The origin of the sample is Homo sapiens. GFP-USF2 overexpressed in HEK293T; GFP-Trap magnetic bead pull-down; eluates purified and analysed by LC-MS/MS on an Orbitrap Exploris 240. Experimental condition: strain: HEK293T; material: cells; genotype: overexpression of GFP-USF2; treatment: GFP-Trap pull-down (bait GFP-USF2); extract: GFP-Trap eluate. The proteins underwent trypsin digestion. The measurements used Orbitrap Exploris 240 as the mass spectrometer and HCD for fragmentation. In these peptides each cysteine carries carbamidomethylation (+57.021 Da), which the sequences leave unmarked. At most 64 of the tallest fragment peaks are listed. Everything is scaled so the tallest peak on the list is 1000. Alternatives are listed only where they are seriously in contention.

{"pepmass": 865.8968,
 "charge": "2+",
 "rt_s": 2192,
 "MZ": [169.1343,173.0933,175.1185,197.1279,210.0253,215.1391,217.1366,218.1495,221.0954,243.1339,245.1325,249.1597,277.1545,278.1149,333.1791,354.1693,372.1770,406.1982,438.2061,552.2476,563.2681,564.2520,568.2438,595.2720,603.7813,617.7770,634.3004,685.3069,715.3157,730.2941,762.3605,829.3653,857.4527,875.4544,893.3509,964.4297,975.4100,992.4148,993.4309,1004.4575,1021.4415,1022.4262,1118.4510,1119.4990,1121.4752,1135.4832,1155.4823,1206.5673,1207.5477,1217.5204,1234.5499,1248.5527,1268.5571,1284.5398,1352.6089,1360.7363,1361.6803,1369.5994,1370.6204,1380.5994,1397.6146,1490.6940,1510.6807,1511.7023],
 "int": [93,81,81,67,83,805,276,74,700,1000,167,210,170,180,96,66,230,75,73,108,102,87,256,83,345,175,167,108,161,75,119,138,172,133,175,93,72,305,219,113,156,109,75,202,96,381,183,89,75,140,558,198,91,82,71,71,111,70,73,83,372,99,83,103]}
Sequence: LEYNYNSHNVYIMA - confident
Modifications: none; Molecular formula: C78H111N19O24S; Calculated mass: 1729.7770 Da; Error: +1.2 ppm; Explained intensity: 51%; Bond coverage: 7 of 13; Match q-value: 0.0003; Measured neutral mass: 1729.779 Da; Termini: one end was not made by the enzyme; Stretches of unproven order: L1-E2, N4-H8, M13-A14
Interpreted peaks: 243.13: b_2+, 215.14: a_2+, 221.10: y_2+, 1234.55: b_10+, 1135.48: b_9+, 1397.61: b_11+, 217.14: internal IM-CO, 568.24: b_9++, 249.16: internal YI-CO, 278.11: internal YN, 617.78: b_10++, 277.15: internal YI, 245.13: internal IM, 1021.44: b_8+, 1217.52: b_10-NH3+, 1380.60: b_11-NH3+, 406.20: b_3+, 1118.45: b_9-NH3+